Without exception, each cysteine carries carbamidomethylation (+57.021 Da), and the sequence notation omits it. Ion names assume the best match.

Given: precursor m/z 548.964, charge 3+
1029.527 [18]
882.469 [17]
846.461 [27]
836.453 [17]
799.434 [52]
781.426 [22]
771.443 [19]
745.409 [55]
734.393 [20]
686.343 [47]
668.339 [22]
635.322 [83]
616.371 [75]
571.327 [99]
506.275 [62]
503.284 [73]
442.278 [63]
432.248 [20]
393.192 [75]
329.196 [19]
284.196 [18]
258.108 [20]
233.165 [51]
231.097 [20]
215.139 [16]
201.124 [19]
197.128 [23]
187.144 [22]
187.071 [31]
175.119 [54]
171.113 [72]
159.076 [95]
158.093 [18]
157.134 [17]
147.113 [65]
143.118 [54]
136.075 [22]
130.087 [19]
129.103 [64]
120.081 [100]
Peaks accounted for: {"a2": 159.076, "y6": 616.371, "y5": 503.284, "y1": 147.113, "y1-H2O": 129.103, "y7": 745.409, "b7": 799.434, "b6": 686.343, "b2": 187.071, "y8": 846.461, "b7-H2O": 781.426, "b6-H2O": 668.339, "ADA internal": 258.108, "y4": 432.248, "a7": 771.443, "y1-NH3": 130.087, "b9": 1029.527, "b8-H2O": 882.469}
Interpretation: DAERLTLTELADAVK
ID confidence: 99%
Modifications: none
Formula: C70H121N19O26
Intensity explained: 44%
Backbone bonds with an ion: 8 of 14
Measured neutral mass: 1643.870 Da
Order not fixed by the main ion series: D1-A2, E3-T6, D12-V14
Likely also present: VALLNAAEEVELAM(+15.99)R (3+, m/z 548.96): b2 171.113, y1 175.119, b3 284.196, y3 393.192, y4 506.275, y5 635.322, y6 734.393

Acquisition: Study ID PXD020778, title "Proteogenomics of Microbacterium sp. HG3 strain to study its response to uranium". The sample was taken from Microbacterium sp. Sample conditions: strain: HG3. The enzyme used for digestion was trypsin. Data acquired on Q Exactive HF.